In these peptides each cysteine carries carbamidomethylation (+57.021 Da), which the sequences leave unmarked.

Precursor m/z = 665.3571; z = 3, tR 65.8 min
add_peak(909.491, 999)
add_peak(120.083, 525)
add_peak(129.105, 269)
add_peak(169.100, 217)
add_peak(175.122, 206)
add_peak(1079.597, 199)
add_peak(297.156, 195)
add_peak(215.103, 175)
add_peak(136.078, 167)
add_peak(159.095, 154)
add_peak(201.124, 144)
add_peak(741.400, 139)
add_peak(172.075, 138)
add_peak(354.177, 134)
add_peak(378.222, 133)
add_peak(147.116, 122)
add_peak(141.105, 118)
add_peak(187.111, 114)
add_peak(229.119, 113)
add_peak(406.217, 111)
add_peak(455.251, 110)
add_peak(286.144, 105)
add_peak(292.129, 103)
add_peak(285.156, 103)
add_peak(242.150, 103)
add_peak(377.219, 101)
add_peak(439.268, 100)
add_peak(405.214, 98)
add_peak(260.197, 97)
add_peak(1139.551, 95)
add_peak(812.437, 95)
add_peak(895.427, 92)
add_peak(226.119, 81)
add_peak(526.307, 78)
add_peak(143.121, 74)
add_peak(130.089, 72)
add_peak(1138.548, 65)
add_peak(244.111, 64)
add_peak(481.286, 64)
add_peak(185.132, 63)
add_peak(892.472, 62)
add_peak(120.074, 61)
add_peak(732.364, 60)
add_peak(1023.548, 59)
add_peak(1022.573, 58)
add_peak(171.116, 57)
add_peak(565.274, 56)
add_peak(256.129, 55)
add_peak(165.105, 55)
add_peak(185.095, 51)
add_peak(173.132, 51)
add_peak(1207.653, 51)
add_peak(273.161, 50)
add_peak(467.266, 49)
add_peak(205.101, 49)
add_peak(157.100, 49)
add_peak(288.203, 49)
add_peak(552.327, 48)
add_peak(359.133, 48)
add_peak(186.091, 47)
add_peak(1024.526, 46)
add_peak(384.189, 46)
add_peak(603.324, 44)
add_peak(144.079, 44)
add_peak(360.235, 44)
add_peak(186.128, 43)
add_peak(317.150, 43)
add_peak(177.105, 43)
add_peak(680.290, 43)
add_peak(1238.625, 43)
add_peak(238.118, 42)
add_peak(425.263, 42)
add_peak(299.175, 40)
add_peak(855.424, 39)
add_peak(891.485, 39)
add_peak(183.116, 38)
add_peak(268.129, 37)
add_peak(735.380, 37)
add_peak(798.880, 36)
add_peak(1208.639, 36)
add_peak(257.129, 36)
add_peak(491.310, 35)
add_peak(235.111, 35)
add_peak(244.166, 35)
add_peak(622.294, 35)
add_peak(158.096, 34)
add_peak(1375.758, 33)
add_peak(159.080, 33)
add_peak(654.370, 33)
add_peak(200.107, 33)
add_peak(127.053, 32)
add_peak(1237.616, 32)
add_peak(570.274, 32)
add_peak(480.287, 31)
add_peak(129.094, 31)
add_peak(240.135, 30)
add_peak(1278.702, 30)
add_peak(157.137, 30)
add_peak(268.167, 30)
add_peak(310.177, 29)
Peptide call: VDLGFSPAQGLPASQTHLR
Estimated confidence: 0.99
Modified residues: none; Formula: C88H140N26O27; Backbone bonds with an ion: 14 of 18; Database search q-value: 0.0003; Observed mass: 1993.049 Da; Order not shown by the fragments: V1-D2, L3-S6
Fragment assignments: 120.08 imm F; 175.12 y1; 187.11 a2; 215.10 b2; 238.12 internal SPA-H2O; 256.13 internal SPA; 268.17 internal GLP; 288.20 y2; 292.13 internal GFS; 297.16 internal PAQ; 310.18 b3-H2O; 354.18 internal PAQG; 384.19 internal SPAQ; 405.21 internal LGFS; 425.26 y3; 455.25 y8^2; 526.31 y4; 622.29 internal PASQTH; 654.37 y5; 741.40 y6; 812.44 y7; 891.49 y8-H2O; 892.47 y8-NH3; 909.49 y8; 1022.57 y9; 1079.60 y10; 1207.65 y11; 1278.70 y12; 1375.76 y13

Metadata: Digestion protease: trypsin. Instrument = Q Exactive; fragmentation = HCD.